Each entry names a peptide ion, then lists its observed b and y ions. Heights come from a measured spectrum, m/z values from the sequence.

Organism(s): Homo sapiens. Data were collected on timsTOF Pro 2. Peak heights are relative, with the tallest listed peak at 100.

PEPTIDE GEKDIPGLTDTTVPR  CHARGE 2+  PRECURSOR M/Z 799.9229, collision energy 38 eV
(1327.674, 39)(b13) (1284.679, 39)(y12) (1169.652, 56)(y11) (1056.568, 100)(y10) (1026.510, 55)(b10)
(959.516, 48)(y9) (810.436, 38)(b8) (789.410, 42)(y7) (697.352, 44)(b7) (688.362, 37)(y6)
(640.330, 47)(b6) (573.336, 69)(y5) (543.277, 81)(b5) (472.288, 45)(y4) (430.193, 49)(b4)
(371.240, 76)(y3)

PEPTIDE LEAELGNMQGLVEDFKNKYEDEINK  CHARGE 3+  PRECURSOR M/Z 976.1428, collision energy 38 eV
(1499.705, 25)(b14) (1427.717, 10)(y11) (1407.169, 38)(y24 2+) (1342.647, 19)(y23 2+) (1307.129, 26)(y22 2+)
(1255.635, 5)(b12) (1242.607, 28)(y21 2+) (1212.573, 26)(b21 2+) (1186.065, 29)(y20 2+) (1157.555, 19)(y19 2+)
(1156.567, 20)(b11) (1152.553, 46)(y9) (1100.533, 56)(y18 2+) (1090.538, 17)(b19 2+) (1038.510, 11)(y8)
(1035.013, 23)(y17 2+) (986.461, 18)(b9) (970.984, 35)(y16 2+) (910.415, 25)(y7) (887.938, 25)(b16 2+)
(885.931, 27)(y14 2+) (858.403, 31)(b8) (747.352, 20)(y6) (727.362, 14)(b7) (714.362, 29)(y11 2+)
(640.828, 41)(y10 2+) (618.309, 52)(y5) (613.319, 19)(b6) (556.298, 34)(b5) (503.282, 25)(y4)
(443.214, 100)(b4) (374.240, 20)(y3) (314.171, 33)(b3) (243.134, 46)(b2)

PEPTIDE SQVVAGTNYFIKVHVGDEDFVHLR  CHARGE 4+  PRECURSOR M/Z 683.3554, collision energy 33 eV
(1186.585, 52)(y10) (1159.090, 44)(y20 2+) (1087.517, 43)(y9) (1044.537, 100)(y17 2+) (987.515, 62)(y16 2+)
(905.984, 83)(y15 2+) (832.449, 49)(y14 2+) (786.426, 43)(y6) (711.860, 74)(y12 2+) (671.399, 53)(y5)
(662.326, 54)(y11 2+) (524.330, 41)(y4) (425.262, 32)(y3) (414.235, 41)(b4) (315.166, 76)(b3)

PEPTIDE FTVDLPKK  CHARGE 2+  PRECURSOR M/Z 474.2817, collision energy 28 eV
(801.451, 18)(b7) (800.488, 62)(y7) (699.440, 100)(y6) (600.372, 46)(y5) (576.303, 20)(b5)
(485.345, 41)(y4) (463.219, 29)(b4) (372.261, 74)(y3) (249.123, 37)(b2)

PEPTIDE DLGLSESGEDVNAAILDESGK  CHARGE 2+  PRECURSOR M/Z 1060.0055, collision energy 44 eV
(1504.713, 42)(y15) (1471.691, 25)(b15) (1417.681, 34)(y14) (1360.659, 40)(y13) (1358.607, 50)(b14)
(1287.570, 29)(b13) (1231.616, 56)(y12) (1216.533, 42)(b12) (1116.589, 49)(y11) (1102.490, 31)(b11)
(1017.521, 77)(y10) (1003.421, 58)(b10) (903.478, 57)(y9) (888.395, 40)(b9) (832.441, 42)(y8)
(761.404, 39)(y7) (759.352, 32)(b8) (702.330, 82)(b7) (648.320, 100)(y6) (615.298, 66)(b6)
(535.236, 5)(y5) (486.256, 54)(b5) (420.209, 25)(y4) (399.224, 41)(b4) (291.166, 46)(y3)
(286.140, 70)(b3) (229.118, 40)(b2)

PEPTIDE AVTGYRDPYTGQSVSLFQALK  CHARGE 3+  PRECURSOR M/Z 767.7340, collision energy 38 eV
(1396.649, 22)(b13) (1309.617, 15)(b12) (1278.705, 18)(y12) (1181.559, 40)(b11) (1177.658, 30)(y11)
(1124.537, 29)(b10) (1120.636, 29)(y10) (1115.579, 31)(y20 2+) (1066.045, 25)(y19 2+) (1023.489, 45)(b9)
(1015.521, 13)(y18 2+) (992.578, 48)(y9) (987.010, 27)(y17 2+) (905.545, 52)(y8) (905.478, 35)(y16 2+)
(860.426, 30)(b8) (806.477, 54)(y7) (769.914, 40)(y14 2+) (763.373, 30)(b7) (748.362, 36)(b14 2+)
(719.445, 31)(y6) (698.828, 100)(b13 2+) (655.312, 59)(b12 2+) (648.346, 22)(b6) (606.361, 44)(y5)
(591.283, 15)(b11 2+) (562.772, 67)(b10 2+) (492.245, 48)(b5) (459.293, 36)(y4) (331.234, 46)(y3)
(329.182, 30)(b4) (260.197, 43)(y2)

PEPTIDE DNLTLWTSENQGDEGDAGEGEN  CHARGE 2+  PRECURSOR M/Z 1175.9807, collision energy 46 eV
(1608.589, 53)(y16) (1603.687, 38)(b14) (1507.542, 43)(y15) (1420.510, 37)(y14) (1359.618, 38)(b12)
(1302.596, 41)(b11) (1291.467, 100)(y13) (1177.424, 38)(y12) (1174.537, 30)(b10) (1060.495, 53)(b9)
(1049.365, 6)(y11) (931.452, 56)(b8) (877.317, 76)(y9) (844.420, 76)(b7) (748.274, 31)(y8)
(743.372, 38)(b6) (691.253, 44)(y7) (576.226, 74)(y6) (557.293, 59)(b5) (505.189, 78)(y5)
(444.209, 65)(b4) (319.125, 42)(y3) (262.103, 69)(y2)

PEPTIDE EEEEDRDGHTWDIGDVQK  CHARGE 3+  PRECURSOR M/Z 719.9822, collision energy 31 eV
(1097.413, 68)(b9) (1061.526, 27)(y9) (1006.417, 85)(b17 2+) (960.479, 100)(y8) (903.333, 63)(b7)
(892.853, 74)(b15 2+) (774.399, 46)(y7) (659.372, 13)(y6) (632.205, 62)(b5) (628.307, 78)(y11 2+)
(374.240, 64)(y3)

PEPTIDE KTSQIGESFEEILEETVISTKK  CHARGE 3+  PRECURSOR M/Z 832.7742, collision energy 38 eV
(1462.742, 48)(b13) (1349.658, 37)(b12) (1236.574, 55)(b11) (1184.610, 88)(y21 2+) (1147.657, 58)(y10)
(1134.086, 67)(y20 2+) (1090.570, 58)(y19 2+) (1034.573, 83)(y9) (978.489, 70)(b9) (905.530, 47)(y8)
(833.451, 74)(y14 2+) (831.421, 55)(b8) (796.396, 82)(b14 2+) (776.488, 46)(y7) (744.389, 100)(b7)
(695.395, 63)(y12 2+) (675.440, 83)(y6) (675.333, 32)(b12 2+) (630.874, 92)(y11 2+) (618.791, 51)(b11 2+)
(615.346, 64)(b6) (558.325, 25)(b5) (463.287, 72)(y4) (376.255, 75)(y3)

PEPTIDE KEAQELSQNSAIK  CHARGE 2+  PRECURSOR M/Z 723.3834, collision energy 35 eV
(1299.654, 66)(b12) (1188.622, 41)(y11) (1186.570, 37)(b11) (1117.585, 61)(y10) (1115.533, 53)(b10)
(989.526, 70)(y9) (914.458, 49)(b8) (860.484, 100)(y8) (786.399, 64)(b7) (747.400, 63)(y7)
(699.367, 45)(b6) (532.309, 96)(y5) (331.234, 68)(y3)

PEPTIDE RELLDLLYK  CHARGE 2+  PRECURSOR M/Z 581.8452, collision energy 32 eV
(1016.578, 58)(b8) (1006.582, 47)(y8) (853.514, 100)(b7) (764.455, 34)(y6) (740.430, 94)(b6)
(651.371, 37)(y5) (627.346, 50)(b5) (536.344, 42)(y4) (512.319, 40)(b4) (423.260, 51)(y3)
(310.176, 57)(y2) (286.151, 36)(b2)

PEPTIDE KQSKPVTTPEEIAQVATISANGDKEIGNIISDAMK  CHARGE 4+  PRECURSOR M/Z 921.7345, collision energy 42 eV
(1409.763, 46)(b13) (1407.713, 34)(y27 2+) (1338.726, 26)(b12) (1312.182, 79)(b25 2+) (1294.665, 39)(y25 2+)
(1230.144, 42)(y24 2+) (1190.609, 40)(y11) (1173.602, 90)(y23 2+) (1138.084, 60)(y22 2+) (1097.589, 22)(b21 2+)
(1074.054, 66)(y21 2+) (1061.566, 34)(y10) (1024.520, 19)(y20 2+) (1005.049, 33)(b19 2+) (989.002, 33)(y19 2+)
(948.482, 29)(y9) (938.478, 52)(y18 2+) (904.991, 49)(b17 2+) (891.460, 29)(y8) (881.936, 63)(y17 2+)
(870.504, 54)(b8) (838.420, 56)(y16 2+) (818.949, 100)(b15 2+) (769.415, 71)(b14 2+) (705.385, 97)(b13 2+)
(669.867, 51)(b12 2+) (668.409, 46)(b6) (664.333, 32)(y6) (613.325, 65)(b11 2+) (551.249, 30)(y5)
(472.288, 50)(b4) (435.756, 46)(b8 2+)

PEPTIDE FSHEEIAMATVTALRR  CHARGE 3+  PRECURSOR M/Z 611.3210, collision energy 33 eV
(1117.498, 6)(b10) (1018.583, 11)(y9) (1016.451, 6)(b9) (945.413, 7)(b8) (887.542, 5)(y8)
(842.944, 6)(y15 2+) (829.422, 7)(b15 2+) (816.505, 5)(y7) (814.373, 14)(b7) (799.428, 24)(y14 2+)
(743.336, 7)(b6) (730.898, 100)(y13 2+) (715.457, 11)(y6) (666.377, 99)(y12 2+) (630.252, 15)(b5)
(616.389, 30)(y5) (608.787, 3)(b11 2+) (601.856, 41)(y11 2+) (559.253, 8)(b10 2+) (545.313, 38)(y10 2+)
(515.341, 8)(y4) (509.795, 22)(y9 2+) (508.729, 6)(b9 2+) (501.209, 27)(b4) (473.210, 12)(b8 2+)
(444.304, 5)(y3) (444.275, 8)(y8 2+) (408.756, 7)(y7 2+) (372.172, 7)(b6 2+) (372.167, 25)(b3)
(358.232, 10)(y6 2+) (331.220, 3)(y2)